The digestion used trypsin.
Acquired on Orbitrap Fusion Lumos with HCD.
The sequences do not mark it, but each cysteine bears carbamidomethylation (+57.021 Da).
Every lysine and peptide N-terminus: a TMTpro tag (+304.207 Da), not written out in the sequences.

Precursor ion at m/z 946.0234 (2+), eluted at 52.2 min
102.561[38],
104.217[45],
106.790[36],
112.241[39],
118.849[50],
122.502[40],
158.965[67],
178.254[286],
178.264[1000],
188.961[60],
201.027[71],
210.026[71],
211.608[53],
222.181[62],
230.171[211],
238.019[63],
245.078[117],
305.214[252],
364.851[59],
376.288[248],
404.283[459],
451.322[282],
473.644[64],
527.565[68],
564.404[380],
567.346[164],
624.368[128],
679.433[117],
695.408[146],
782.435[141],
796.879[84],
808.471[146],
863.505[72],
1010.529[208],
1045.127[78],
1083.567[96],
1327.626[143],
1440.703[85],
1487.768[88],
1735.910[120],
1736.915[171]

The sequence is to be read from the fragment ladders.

The neutral mass of the precursor (m/z 946.0234, 2+) is 1890.032 Da.

Stepping through the y ions from the C-terminus, beginning from water plus a proton (19.018):
y1 451.322: +432.304 = K(+304.21)
y2 564.404: +113.082 = L/I
y3 679.433: +115.029 = D
y4 808.471: +129.038 = E
y6 1010.529: +202.058 = possibly A + M, or D + S (order not shown)
y? 1487.768: +477.239 = a stretch that the mass alone does not identify
Subtract the last y ion from the whole peptide (MH+): 403.27 = V with the terminal +304.21

b ladder as read from the N-terminus, with a proton (1.007) as the base:
b1 404.283: +403.276 = V with the terminal +304.21
b2 567.346: +163.063 = Y
b3 624.368: +57.022 = G
b4 695.408: +71.040 = A
b5 782.435: +87.027 = S
b? 1083.567: +301.132 = a stretch that the mass alone does not identify
b? 1327.626: +244.059 = possibly D + E (order not shown)
b? 1440.703: +113.077 = L/I
Step from the final b ion to the whole peptide (MH+ - H2O): 432.33 = K(+304.21)

Given the precursor mass, the b ion at 782.435 and the y ion at 1010.529 break bonds that are 99.08 apart: V

These steps get as far as VYGASV{202.058}EDLK, leaving the gaps open. L = Leu or Ile.

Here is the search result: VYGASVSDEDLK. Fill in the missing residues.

202.058 = SD (calculated 202.059)
Whole peptide: calculated 1890.023 Da, measured 1890.032.

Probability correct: 99%
Peaks accounted for: 451.322 (y1); 564.404 (y2); 679.433 (y3); 808.471 (y4); 1010.529 (y6); 1487.768 (y11); 404.283 (b1); 567.346 (b2); 624.368 (b3); 695.408 (b4); 782.435 (b5); 1083.567 (b8); 1327.626 (b10); 1440.703 (b11); 863.505 (b6-H2O); 376.288 (a1); 245.078 (internal DE); 305.214 (intact tag)